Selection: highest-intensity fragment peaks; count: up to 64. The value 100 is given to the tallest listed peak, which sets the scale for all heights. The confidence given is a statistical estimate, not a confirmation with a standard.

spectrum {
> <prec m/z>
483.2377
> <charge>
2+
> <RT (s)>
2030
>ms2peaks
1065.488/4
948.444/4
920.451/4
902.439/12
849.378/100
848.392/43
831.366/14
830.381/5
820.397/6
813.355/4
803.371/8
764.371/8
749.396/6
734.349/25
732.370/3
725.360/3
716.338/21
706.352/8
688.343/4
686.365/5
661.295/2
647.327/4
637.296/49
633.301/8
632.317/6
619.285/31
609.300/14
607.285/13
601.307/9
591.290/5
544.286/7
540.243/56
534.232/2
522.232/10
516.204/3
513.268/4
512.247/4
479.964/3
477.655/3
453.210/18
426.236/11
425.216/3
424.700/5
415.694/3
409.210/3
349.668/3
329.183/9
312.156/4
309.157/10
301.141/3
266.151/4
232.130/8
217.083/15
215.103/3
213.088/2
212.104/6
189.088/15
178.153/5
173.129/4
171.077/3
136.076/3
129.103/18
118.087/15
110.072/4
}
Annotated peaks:
y1+	118.087
y2+	232.130
y3+	329.183
y4+	426.236
y5+	513.268
y7+	749.396
b2+	217.083
b4+	453.210
b5+	540.243
b6+	637.296
b7+	734.349
b8+	848.392
b8++	424.700
y2-NH3+	215.103
y3-NH3+	312.156
y4-NH3+	409.210
y6-H2O+	632.317
y6-NH3+	633.301
y7-NH3+	732.370
b5-H2O+	522.232
b6-H2O+	619.285
b7-H2O+	716.338
b8-H2O+	830.381
b8-NH3+	831.366
b8-H2O++	415.694
a2+	189.088
a4+	425.216
a5+	512.247
a6+	609.300
a7+	706.352
a8+	820.397
internal-PN	212.104
internal-PPN	309.157
imm. H	110.072
Sequence: SEVHSPPNV (prob. 99%)
Modified residues: none; Formula: C41H64N12O15; Monoisotopic mass: 964.4614 Da; Explained intensity: 64%; Bonds covered: 6 of 8; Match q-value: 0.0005; Source protein: PH-interacting protein (PHIP, Q8WWQ0)

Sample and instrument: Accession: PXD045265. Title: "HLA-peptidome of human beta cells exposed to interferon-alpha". The sample derives from Homo sapiens. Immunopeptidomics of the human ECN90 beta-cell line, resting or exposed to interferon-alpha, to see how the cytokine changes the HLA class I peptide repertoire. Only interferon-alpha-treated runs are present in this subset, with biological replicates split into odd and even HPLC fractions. Sample conditions: strain: ECN90 beta-cell line; material: pancreatic beta cells; treatment: interferon-alpha; fraction: even HPLC fractions pool. Enzyme field: none; sample not digested. Instrument = Q Exactive HF.